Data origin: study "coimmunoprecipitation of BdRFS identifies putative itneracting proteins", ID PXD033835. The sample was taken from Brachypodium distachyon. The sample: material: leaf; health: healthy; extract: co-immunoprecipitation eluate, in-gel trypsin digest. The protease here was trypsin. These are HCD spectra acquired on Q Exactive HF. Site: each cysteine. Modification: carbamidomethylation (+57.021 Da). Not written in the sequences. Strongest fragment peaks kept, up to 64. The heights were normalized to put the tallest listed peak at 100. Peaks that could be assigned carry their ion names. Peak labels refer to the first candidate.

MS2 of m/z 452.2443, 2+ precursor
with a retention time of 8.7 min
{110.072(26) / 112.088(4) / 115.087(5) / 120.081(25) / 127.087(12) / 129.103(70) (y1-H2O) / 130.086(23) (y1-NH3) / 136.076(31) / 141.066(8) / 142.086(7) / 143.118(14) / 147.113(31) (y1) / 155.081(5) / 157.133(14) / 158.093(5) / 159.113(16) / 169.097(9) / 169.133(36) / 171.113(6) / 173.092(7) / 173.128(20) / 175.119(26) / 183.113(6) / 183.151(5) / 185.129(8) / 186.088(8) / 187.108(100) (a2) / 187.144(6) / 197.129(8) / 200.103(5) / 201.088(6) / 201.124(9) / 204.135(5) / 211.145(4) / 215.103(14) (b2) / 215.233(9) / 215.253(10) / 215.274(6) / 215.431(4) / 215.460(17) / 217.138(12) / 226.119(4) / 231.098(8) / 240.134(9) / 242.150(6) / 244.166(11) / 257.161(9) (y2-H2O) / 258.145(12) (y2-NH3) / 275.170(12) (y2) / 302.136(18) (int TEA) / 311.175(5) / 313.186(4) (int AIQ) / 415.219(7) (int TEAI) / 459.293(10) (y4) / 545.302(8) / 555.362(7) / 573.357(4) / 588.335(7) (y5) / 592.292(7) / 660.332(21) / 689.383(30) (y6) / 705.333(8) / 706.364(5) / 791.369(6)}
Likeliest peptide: DVTEAIQK, secure, 98%
PTMs: none | Molecular formula: C38H66N10O15 | Calculated mass: 902.4709 Da | Error: +3.5 ppm | Bond coverage: 5 of 7 | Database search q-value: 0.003 | Protein match: ERBB-3 BINDING PROTEIN 1 (LOC100841634, I1HKE1) | Protein positions: 165-172 | Species: Brachypodium distachyon